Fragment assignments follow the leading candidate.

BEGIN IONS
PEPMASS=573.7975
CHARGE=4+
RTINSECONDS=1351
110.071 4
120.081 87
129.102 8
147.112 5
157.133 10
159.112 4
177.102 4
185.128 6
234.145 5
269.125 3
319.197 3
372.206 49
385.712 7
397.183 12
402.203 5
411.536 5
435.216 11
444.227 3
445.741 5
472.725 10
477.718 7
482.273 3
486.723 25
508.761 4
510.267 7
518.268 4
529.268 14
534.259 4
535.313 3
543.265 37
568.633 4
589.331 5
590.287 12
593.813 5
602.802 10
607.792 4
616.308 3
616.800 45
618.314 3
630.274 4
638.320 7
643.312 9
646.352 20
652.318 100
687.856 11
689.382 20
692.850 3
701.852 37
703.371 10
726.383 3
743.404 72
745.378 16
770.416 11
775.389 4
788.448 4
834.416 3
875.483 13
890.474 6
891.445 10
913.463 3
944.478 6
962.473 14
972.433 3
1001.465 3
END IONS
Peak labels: 147.112 [y1 +K] | 234.145 [y2 +S] | 589.331 [y5 +NQI] | 646.352 [y6 +G] | 743.404 [y7 +P] | 372.206 [y7++] | 890.474 [y8 +F] | 445.741 [y8++] | 972.433 [b8] | 486.723 [b8++] | 543.265 [b9++ +L] | 616.800 [b10++ +F] | 411.536 [b10+++] | 652.318 [b11++ +A] | 435.216 [b11+++] | 701.852 [b12++ +V] | 775.389 [b13++ +F] | 129.102 [y1-H2O] | 726.383 [y7-NH3] | 630.274 [b5-NH3] | 477.718 [b8-H2O++] | 534.259 [b9-H2O++] | 607.792 [b10-H2O++] | 643.312 [b11-H2O++] | 692.850 [b12-H2O++] | 269.125 [int PGN] | 397.183 [int PGNQ] | 510.267 [int PGNQI] | 110.071 [immonium H] | 120.081 [immonium F]
Peptide matches: {"TDHRHTSHLFAVFPGNQISK": 0.99}
Modifications: none | Chemical formula: C102H154N32O29 | Precursor mass error: +2.2 ppm | Matched intensity: 70% | Protein: Glycosyl hydrolase (Amuc_1120, B2UR61) | Protein positions: 609-628 | Organism: Akkermansia muciniphila | Stretches of unproven order: T1-H8, N16-I18
Apparently also in the isolation window: AIAGMIAETGGR, charge 2, m/z 573.80; its peaks: 185.128 [b2] | 444.227 [b5] | 590.287 [y6] | 703.371 [y7] | 834.416 [y8] | 962.473 [y10]

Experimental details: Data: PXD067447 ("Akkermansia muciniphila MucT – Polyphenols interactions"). Material from Akkermansia muciniphila ATCC BAA-835 was analysed. Sample details: strain: MucT (ATCC BAA-835); material: cells; medium: basal medium; treatment: vehicle control; time: 12 h. Proteolysis: trypsin. Instrument: Orbitrap Exploris 480; fragmentation: HCD.